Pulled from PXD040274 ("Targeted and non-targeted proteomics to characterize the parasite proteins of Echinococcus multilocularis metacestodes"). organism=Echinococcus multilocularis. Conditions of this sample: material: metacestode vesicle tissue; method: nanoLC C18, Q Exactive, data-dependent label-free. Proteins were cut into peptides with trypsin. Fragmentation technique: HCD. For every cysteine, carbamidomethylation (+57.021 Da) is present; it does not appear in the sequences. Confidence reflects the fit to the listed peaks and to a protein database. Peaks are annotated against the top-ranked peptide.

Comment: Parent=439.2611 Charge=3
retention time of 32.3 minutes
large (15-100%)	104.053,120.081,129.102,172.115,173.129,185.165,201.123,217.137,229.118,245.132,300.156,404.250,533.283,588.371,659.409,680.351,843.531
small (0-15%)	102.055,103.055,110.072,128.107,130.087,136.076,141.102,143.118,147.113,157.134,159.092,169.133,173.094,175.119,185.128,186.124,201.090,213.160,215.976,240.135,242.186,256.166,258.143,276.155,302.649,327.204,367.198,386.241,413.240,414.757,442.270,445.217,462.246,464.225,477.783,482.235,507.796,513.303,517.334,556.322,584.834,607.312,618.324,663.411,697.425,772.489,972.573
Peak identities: y(1) +K at 147.113; y(2) +E at 276.155; y(3) +K at 404.250; y(4) +L at 517.334; y(5) +A at 588.371; y(6) +A at 659.409; y(7) +I at 772.489; y(8) +A at 843.531; y(9) +E at 972.573; b(2) +MI at 245.132; y(1)-H2O at 129.102; y(1)-NH3 at 130.087; y(2)-H2O at 258.143; y(3)-H2O at 386.241; y(9)-H2O^2 at 477.783; a(2) at 217.137; internal AIA at 256.166; internal VEA at 300.156; internal AIAA at 327.204; internal IVEA at 413.240; imm E at 102.055; imm M at 104.053
Call: MIVEAIAALKEK 0.99
Modified residues: none | Molecular formula: C59H106N14O17S | Calculated monoisotopic mass: 1314.7581 Da | Cleavages seen: 10 of 11 | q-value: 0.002 | Source protein: Histone H1 delta (EmuJ_000906000, A0A068YGE6) | Residues: 28-39 | Organism: Echinococcus multilocularis | Observed mass: 1314.761 Da | Termini: one end was not made by the enzyme